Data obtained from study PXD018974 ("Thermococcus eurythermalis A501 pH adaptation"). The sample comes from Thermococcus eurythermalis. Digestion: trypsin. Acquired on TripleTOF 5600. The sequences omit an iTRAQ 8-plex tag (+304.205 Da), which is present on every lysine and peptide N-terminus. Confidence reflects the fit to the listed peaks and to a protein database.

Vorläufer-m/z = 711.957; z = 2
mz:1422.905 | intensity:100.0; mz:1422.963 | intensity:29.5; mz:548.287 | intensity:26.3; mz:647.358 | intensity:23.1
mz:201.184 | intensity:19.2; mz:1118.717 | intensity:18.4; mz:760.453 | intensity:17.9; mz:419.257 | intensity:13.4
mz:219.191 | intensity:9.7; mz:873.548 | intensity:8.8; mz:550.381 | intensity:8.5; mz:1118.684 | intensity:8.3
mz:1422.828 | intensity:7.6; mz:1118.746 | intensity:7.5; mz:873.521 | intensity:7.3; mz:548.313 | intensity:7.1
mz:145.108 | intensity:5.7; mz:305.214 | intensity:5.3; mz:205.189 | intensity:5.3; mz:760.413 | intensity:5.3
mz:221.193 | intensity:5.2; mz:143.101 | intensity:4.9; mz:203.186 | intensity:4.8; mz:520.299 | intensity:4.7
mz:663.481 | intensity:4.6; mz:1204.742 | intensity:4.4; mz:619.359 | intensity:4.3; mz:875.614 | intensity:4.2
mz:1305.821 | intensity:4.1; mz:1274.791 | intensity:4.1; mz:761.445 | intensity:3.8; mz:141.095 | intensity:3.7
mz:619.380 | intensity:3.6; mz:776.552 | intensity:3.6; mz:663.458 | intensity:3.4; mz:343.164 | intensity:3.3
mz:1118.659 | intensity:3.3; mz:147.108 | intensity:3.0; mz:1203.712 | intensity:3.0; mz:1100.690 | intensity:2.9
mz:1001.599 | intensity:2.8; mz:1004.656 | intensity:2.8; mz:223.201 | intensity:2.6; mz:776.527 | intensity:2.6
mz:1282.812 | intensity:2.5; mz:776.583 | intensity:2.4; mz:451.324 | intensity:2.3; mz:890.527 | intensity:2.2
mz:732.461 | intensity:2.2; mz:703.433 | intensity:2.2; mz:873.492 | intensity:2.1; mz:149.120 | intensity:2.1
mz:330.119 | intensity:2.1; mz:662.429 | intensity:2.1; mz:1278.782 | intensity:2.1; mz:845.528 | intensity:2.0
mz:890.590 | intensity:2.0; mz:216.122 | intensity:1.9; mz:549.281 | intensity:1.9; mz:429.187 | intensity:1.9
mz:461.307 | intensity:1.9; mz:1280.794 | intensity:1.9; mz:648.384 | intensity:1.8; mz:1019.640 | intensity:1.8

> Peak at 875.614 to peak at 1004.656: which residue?
Spacing 129.042 -> glutamate (E), residue mass 129.043.

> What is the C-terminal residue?
V, valine.

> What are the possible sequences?
- NEVIIKV [very high]

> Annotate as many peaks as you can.
1422.905  precursor
548.287  b2
647.358  b3
760.453  b4
419.257  b1
873.548  b5
550.381  y2
305.214  intact tag
520.299  a2
663.481  y3
875.614  y5
1305.821  b6
761.445  b4 iso1
619.380  a3
776.552  y4
1004.656  y6
703.433  precursor-NH3++
845.528  a5
549.281  b2 iso1